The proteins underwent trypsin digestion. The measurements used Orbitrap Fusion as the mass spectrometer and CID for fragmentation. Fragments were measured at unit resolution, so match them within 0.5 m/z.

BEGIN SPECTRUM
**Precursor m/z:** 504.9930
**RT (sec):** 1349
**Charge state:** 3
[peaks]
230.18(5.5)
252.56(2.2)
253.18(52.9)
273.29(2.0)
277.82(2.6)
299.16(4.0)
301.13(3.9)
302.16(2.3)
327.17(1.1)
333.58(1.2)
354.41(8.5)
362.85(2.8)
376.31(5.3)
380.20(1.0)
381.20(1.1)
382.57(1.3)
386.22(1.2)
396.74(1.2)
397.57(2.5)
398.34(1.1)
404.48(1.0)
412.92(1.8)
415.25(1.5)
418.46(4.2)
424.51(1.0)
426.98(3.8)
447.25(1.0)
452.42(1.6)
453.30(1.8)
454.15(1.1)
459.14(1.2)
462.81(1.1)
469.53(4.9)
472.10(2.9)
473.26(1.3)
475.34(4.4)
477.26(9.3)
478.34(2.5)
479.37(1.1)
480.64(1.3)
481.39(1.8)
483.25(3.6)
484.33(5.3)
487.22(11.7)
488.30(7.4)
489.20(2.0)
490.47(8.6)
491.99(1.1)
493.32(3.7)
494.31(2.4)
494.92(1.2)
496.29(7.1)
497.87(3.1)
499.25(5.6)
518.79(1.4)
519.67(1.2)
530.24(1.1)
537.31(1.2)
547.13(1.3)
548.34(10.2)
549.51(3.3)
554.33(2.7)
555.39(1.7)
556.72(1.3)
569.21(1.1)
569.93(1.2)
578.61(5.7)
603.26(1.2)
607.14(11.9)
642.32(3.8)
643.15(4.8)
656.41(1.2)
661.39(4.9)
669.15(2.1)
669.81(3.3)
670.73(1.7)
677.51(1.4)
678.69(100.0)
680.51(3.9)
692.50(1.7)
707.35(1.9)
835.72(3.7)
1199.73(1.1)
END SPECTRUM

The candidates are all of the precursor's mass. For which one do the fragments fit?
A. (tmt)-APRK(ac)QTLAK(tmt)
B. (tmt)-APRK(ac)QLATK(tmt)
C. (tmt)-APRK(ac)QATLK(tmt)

Result: B, (tmt)-APRK(ac)QLATK(tmt).

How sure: near certain
Interpreted peaks:
| m/z | ion |
|---|---|
| 277.82 | b(3)(2+) |
| 301.13 | b(1) |
| 354.41 | b(4)-NH3(2+) |
| 362.85 | b(4)(2+) |
| 376.31 | y(1) |
| 477.26 | y(2) |
| 478.34 | y(2) iso1 |
| 483.25 | b(6)(2+) |
| 548.34 | y(3) |
| 549.51 | y(3) iso1 |
| 554.33 | b(3) |
| 607.14 | y(8)(2+) |
| 661.39 | y(4) |